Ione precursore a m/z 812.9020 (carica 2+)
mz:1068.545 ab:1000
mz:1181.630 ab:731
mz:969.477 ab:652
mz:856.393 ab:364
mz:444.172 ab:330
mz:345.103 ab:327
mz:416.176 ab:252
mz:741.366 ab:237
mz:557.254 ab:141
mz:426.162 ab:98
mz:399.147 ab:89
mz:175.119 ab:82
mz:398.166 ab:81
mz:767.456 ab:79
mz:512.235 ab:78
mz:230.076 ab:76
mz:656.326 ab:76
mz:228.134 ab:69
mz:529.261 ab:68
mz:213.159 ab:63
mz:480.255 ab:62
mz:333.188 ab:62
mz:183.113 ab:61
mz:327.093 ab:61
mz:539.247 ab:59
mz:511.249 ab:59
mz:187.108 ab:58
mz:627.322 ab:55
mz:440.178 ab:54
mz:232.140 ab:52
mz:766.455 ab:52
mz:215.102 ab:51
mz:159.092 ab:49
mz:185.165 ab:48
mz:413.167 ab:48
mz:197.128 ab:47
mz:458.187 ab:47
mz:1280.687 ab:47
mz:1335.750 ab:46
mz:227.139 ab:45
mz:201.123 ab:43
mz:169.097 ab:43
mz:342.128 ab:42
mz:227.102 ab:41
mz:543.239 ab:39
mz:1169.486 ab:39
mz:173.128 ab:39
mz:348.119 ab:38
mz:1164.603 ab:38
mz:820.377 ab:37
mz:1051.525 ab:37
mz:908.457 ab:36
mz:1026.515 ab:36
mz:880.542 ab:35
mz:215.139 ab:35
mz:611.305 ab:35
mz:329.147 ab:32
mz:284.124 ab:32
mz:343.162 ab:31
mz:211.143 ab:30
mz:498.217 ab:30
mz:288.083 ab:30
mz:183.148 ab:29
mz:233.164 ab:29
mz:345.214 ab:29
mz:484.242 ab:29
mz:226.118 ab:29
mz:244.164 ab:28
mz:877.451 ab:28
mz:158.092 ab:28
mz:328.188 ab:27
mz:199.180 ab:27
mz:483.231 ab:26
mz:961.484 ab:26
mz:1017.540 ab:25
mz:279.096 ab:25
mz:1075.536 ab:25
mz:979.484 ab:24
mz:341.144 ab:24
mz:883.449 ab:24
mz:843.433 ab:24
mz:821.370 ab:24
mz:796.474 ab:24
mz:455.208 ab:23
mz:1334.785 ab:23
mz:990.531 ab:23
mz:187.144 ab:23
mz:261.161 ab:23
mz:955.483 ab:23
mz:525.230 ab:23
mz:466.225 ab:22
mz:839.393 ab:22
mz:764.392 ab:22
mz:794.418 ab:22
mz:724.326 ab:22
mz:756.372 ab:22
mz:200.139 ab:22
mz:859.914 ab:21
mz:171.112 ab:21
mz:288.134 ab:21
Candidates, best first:
- [+57.0215]-GDDVIVIDNFFTGR (prob. 45%)
- GD[+57.0215]DVIVIDNFFTGR (prob. 20%)
- anything else (prob. 35%)
Positional isomers that this scan does not fully resolve.
Fragment matches, taking the likeliest candidate: 158.092 y1-NH3, 175.119 y1, 185.165 int(VI-CO), 187.108 int(DV-CO), 213.159 int(VI), 215.102 int(DV), 230.076 b2, 232.140 y2, 327.093 b3-H2O, 328.188 int(DVI), 333.188 y3, 343.162 int(IDN), 345.103 b3, 416.176 a4, 426.162 b4-H2O, 444.172 b4, 480.255 y4, 529.261 a5, 539.247 b5-H2O, 557.254 b5, 627.322 y5, 656.326 b6, 741.366 y6, 856.393 y7, 969.477 y8, 1051.525 y9-NH3, 1068.545 y9, 1164.603 y10-NH3, 1181.630 y10, 1280.687 y11

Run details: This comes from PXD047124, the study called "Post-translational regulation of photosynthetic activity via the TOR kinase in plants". Sample organism: Nicotiana benthamiana. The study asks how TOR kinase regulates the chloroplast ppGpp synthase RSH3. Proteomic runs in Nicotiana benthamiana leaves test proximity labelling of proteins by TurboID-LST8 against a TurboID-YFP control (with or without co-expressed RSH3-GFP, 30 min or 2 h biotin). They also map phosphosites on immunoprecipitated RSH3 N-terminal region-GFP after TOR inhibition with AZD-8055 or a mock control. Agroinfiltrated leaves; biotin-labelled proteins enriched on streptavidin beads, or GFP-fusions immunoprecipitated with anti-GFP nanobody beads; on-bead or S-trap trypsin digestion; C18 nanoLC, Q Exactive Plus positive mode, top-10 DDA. The digestion used trypsin. Fragmentation type: HCD.